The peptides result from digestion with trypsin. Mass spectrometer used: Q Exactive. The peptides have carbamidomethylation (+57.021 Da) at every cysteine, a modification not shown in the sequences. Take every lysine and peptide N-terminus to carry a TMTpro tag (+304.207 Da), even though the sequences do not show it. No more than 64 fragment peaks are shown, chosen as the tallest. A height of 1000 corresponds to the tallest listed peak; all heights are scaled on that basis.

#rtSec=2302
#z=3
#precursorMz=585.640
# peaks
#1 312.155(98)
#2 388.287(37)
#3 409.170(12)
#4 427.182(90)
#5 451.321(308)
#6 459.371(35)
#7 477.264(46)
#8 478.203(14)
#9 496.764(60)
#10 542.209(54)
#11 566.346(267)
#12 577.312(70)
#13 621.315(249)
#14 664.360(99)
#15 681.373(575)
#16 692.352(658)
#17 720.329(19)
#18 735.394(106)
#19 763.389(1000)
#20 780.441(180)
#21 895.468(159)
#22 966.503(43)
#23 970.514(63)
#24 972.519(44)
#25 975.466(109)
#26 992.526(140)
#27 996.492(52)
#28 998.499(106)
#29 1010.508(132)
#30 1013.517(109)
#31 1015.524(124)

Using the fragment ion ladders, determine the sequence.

Given a precursor m/z of 585.640 and a charge of 3+, the neutral mass equals 1753.898 Da.

y series | from C-terminus | start H2O + H+ (19.018):
y1 451.321: +432.303 = K(+304.21)
y2 566.346: +115.025 = D
y3 681.373: +115.027 = D
y4 780.441: +99.068 = V
y5 895.468: +115.027 = D
y6 992.526: +97.058 = P
Intact peptide (MH+) less the final y ion: 762.38 = an unassigned stretch

b series (read from the N-terminus; start 1.007, a proton):
b2 477.264: +476.257 = perhaps D + G, after taking off the terminal +304.21 (order unknown)
b4 621.315: +144.051 = perhaps G + S (order unknown)
b5 692.352: +71.037 = A
b6 763.389: +71.037 = A
b8 975.466: +212.077 = perhaps D + P (order unknown)

Sequence with mass gaps: <gap 476.257><gap 144.051>AAPDVDDK.

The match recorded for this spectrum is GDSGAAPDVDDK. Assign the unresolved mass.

Gap 476.257 -> [TMTpro]-GD (476.256)
Gap 144.051 -> SG (144.053)
Whole peptide: calculated 1753.898 Da, measured 1753.898.

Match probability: 0.99
Peak assignments:
451.321: y1
566.346: y2
681.373: y3
780.441: y4
895.468: y5
992.526: y6
496.764: y6++
477.264: b2
621.315: b4
692.352: b5
763.389: b6
975.466: b8
664.360: a5
735.394: a6
312.155: internal PDV
427.182: internal PDVD
542.209: internal PDVDD